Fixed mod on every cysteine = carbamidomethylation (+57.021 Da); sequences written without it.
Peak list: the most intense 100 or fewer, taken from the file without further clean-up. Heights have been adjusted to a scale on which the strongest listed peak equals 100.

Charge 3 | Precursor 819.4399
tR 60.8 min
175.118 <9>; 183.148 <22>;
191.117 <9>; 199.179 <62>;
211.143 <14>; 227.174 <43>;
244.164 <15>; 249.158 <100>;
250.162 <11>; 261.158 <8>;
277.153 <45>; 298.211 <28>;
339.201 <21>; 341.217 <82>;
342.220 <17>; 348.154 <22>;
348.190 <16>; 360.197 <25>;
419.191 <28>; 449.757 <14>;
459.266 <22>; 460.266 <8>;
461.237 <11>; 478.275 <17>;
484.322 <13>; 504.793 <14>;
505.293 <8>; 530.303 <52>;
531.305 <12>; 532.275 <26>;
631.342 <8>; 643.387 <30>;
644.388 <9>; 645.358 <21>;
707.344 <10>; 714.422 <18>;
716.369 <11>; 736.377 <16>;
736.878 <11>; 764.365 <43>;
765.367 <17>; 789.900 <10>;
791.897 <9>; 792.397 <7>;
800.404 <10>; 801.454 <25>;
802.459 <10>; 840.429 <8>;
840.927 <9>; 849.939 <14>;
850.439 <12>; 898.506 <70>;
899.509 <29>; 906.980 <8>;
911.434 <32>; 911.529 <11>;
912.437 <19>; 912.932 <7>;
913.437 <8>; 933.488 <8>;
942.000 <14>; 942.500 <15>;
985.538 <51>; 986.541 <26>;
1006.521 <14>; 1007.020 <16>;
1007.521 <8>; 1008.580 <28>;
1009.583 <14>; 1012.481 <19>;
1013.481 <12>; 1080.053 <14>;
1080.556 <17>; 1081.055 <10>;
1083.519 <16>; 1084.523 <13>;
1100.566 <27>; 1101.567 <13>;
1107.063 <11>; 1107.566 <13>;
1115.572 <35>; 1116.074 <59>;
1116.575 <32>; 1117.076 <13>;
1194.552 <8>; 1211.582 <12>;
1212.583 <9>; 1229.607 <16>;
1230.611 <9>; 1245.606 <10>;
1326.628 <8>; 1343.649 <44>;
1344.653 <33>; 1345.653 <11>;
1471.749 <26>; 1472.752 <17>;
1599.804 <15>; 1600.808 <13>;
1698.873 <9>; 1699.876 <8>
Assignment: IIAFEAIVQKNEDSPSAIAVGQR (99%)
Mods: none | Explained intensity: 67% | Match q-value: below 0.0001
Matched peaks:
175.12,y1
360.20,y3
459.27,y4
530.30,y5
643.39,y6
714.42,y7
801.45,y8
898.51,y9
449.76,y9++
985.54,y10
1100.57,y11
1229.61,y12
1343.65,y13
1471.75,y14
736.38,y14++
1599.80,y15
800.40,y15++
1698.87,y16
849.94,y16++
942.00,y18++
1006.52,y19++
1080.05,y20++
1115.57,y21++
227.17,b2
298.21,b3
645.36,b6
1326.63,y13-NH3
791.90,y15-NH3++
840.93,y16-H2O++
933.49,y18-NH3++
1107.06,y21-NH3++
199.18,a2
341.22,int(IVQ)
348.15,int(AFE)
419.19,int(AFEA)
461.24,int(IAFE)
342.22,int(IVQ) isotope
460.27,y4 isotope
531.31,y5 isotope
644.39,y6 isotope
736.88,y14++ isotope
792.40,y15-NH3++ isotope
802.46,y8 isotope
850.44,y16++ isotope
899.51,y9 isotope
942.50,y18++ isotope
986.54,y10 isotope
1007.02,y19++ isotope
1007.52,y19++ 2nd isotope
1080.56,y20++ isotope
1081.06,y20++ 2nd isotope
1101.57,y11 isotope
1107.57,y21-NH3++ isotope
1116.07,y21++ isotope
1116.58,y21++ 2nd isotope
1117.08,y21++ 3rd isotope
1230.61,y12 isotope
1344.65,y13 isotope
1345.65,y13 2nd isotope
1472.75,y14 isotope
1600.81,y15 isotope
1699.88,y16 isotope

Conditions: The digest was prepared with trypsin. Run on Orbitrap Fusion Lumos, fragmented with HCD.